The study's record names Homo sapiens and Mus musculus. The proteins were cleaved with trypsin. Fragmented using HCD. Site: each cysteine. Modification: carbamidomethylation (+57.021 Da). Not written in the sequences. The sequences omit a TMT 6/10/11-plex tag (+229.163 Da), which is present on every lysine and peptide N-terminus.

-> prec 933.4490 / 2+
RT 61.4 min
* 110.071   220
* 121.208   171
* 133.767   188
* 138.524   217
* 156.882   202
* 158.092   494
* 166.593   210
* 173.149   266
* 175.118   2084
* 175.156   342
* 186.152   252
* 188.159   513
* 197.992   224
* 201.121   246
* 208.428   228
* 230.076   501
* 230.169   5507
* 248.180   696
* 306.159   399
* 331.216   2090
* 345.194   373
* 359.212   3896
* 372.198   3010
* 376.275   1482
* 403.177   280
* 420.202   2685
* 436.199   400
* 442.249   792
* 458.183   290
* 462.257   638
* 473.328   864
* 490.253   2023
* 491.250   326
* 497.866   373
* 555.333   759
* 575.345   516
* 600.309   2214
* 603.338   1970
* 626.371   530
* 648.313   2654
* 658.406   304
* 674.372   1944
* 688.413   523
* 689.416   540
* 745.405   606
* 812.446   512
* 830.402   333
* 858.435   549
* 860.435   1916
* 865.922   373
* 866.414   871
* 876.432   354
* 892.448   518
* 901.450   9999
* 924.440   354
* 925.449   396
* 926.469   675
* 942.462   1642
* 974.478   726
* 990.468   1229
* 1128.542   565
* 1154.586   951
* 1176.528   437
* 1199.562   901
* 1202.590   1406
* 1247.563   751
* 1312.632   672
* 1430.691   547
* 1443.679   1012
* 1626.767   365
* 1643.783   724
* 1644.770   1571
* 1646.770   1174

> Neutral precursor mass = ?
Result 1864.883 Da; calc: (m/z − 1.00728) × 2.

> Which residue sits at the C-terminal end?
Arginine, i.e. R.

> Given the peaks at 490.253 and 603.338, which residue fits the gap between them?
The difference is 113.085, which corresponds to leucine or isoleucine (L/I), residue mass 113.084.

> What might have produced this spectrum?
EMLAADNLDIDNM(ox)R (0.98)

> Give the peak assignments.
| m/z | ion |
|---|---|
| 158.092 | y1-NH3 |
| 175.118 | y1 |
| 230.169 | intact tag |
| 331.216 | a1 |
| 359.212 | b1 |
| 372.198 | y3-CH4SO |
| 436.199 | y3 |
| 458.183 | int DNLD |
| 462.257 | a2 |
| 490.253 | b2 |
| 575.345 | a3 |
| 600.309 | y5-CH4SO |
| 603.338 | b3 |
| 674.372 | b4 |
| 745.405 | b5 |
| 860.435 | b6 |
| 901.450 | prec-CH4SO(2+) |
| 924.440 | prec-H2O(2+) |
| 942.462 | y8-CH4SO |
| 974.478 | b7 |
| 1199.562 | y11-CH4SO |
| 1202.590 | b9 |
| 1430.691 | b11 |
| 1443.679 | y13-CH4SO |

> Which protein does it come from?
Pseudouridylate synthase 7 homolog (Pus7, Q91VU7, Mus musculus), residues 548 to 561.

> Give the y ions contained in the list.
y1 and y3.

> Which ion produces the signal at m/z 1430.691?
mz=1430.691; ion=b11; description=the first 11 residues (EMLAADNLDID), charge 1+

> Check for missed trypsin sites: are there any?
Missed sites: 0.